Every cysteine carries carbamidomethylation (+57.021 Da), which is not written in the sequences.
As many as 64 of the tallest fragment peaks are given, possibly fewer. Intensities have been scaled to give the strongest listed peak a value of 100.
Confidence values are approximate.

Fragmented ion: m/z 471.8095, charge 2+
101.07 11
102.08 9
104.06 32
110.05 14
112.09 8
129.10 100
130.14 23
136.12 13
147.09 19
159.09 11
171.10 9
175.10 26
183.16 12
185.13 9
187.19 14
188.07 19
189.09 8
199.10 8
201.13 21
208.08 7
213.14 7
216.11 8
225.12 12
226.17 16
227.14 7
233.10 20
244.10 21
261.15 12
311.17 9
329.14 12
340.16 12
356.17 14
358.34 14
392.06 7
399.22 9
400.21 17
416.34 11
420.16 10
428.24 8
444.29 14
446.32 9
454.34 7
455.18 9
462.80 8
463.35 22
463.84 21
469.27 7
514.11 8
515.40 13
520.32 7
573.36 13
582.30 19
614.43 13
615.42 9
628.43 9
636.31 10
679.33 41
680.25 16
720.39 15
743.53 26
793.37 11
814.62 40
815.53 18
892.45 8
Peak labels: 101.07 is a(1), 175.10 is y(1), 183.16 is b(2)-17, 311.17 is b(3)-18, 329.14 is b(3), 416.34 is y(3), 428.24 is b(4), 462.80 is precursor-18(2+), 515.40 is y(4), 614.43 is y(5), 743.53 is y(6), 814.62 is y(7), 815.53 is y(7) iso1
Candidate: KAEVVLKR 99%
Modified residues: none
Theoretical neutral mass: 941.6022 Da
Precursor mass error: +2.4 ppm
Bonds covered: 6 of 7
From protein: pyruvate, phosphate dikinase (Nmar_0951, A9A2D6)
Location: 654-661
Species: Nitrosopumilus maritimus
Measured neutral mass: 941.604 Da
Order not shown by the fragments: L6-K7

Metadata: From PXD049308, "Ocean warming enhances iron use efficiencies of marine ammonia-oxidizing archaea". Material from Nitrosopumilus maritimus SCM1 was analysed. Experimental condition: strain: SCM1; material: whole cells; medium: trace metal clean medium with 1 mM ammonia. Proteins were subjected to digestion with trypsin. The mass spectrometer was Orbitrap Fusion. The fragment scans are low resolution (about ±0.5 m/z).